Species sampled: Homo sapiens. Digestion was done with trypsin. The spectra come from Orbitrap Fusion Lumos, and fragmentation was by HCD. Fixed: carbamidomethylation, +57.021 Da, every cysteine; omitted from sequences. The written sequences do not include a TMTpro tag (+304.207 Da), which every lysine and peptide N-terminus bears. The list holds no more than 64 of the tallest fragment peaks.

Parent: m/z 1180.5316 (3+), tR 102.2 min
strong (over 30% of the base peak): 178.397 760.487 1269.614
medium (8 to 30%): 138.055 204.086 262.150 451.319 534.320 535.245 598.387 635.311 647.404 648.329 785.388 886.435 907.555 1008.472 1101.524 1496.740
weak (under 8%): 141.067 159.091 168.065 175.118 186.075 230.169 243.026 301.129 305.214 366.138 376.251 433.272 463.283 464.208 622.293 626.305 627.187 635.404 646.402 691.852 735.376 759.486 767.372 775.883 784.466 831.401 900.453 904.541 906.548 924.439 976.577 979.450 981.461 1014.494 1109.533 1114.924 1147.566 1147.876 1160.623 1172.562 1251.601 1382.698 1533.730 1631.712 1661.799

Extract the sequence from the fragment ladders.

Precursor record: m/z 1180.5316 | charge 3+ | neutral mass 3538.573 Da.

y ions, from the C-terminus, starting at water plus a proton (19.018):
y1 175.118: +156.100 = R
y2 262.150: +87.032 = S
y4 464.208: +202.058 = maybe A + M, or D + S; order not shown
y5 535.245: +71.037 = A
y6 648.329: +113.084 = L/I
y7 785.388: +137.059 = H
y8 886.435: +101.047 = T
y9 1014.494: +128.059 = Q
y10 1101.524: +87.030 = S
y11 1172.562: +71.038 = A
y12 1269.614: +97.052 = P
y13 1382.698: +113.084 = L/I
y14 1496.740: +114.042 = N
The last y ion falls 2042.84 short of MH+, which corresponds to an unassigned stretch

b ions, from the N-terminus, starting at a proton (1.007):
b1 376.251: +375.244 = A with the terminal +304.21
b2 463.283: +87.032 = S
b3 534.320: +71.037 = A
b4 647.404: +113.084 = L/I
b5 760.487: +113.083 = L/I
b6 907.555: +147.068 = F

Between the cleavages of b 907.555 and y 1496.740, by the precursor mass: 1136.29 = an unassigned stretch

Together the steps give ASALLF[gap 1136.29]NLPASQTHLA[gap 202.058]SR, with each open stretch written as its mass. Leu and Ile weigh the same, so both are written L.

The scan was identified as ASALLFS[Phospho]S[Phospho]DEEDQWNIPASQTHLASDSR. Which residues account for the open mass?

1136.29 = S[Phospho]S[Phospho]DEEDQW (calculated 1136.274)
202.058 = SD (calculated 202.059)
Its calculated mass is 3538.562 Da, and the precursor gives 3538.573.

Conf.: confident, 99%
Fragment matches: 159.091: imm. W | 175.118: y(1) | 262.150: y(2) | 301.129: int(WN) | 305.214: intact tag | 376.251: b(1) | 463.283: b(2) | 464.208: y(4) | 534.320: b(3) | 535.245: y(5) | 622.293: int(PASQTH) | 626.305: y(12)-H2O 2+ | 635.311: y(12) 2+ | 647.404: b(4) | 648.329: y(6) | 691.852: y(13) 2+ | 760.487: b(5) | 767.372: y(7)-H2O | 785.388: y(7) | 886.435: y(8) | 907.555: b(6) | 976.577: b(7)-H3PO4 | 1014.494: y(9) | 1101.524: y(10) | 1147.876: precursor-H3PO4 3+ | 1172.562: y(11) | 1251.601: y(12)-H2O | 1269.614: y(12) | 1382.698: y(13) | 1496.740: y(14) | 1631.712: b(12)-H3PO4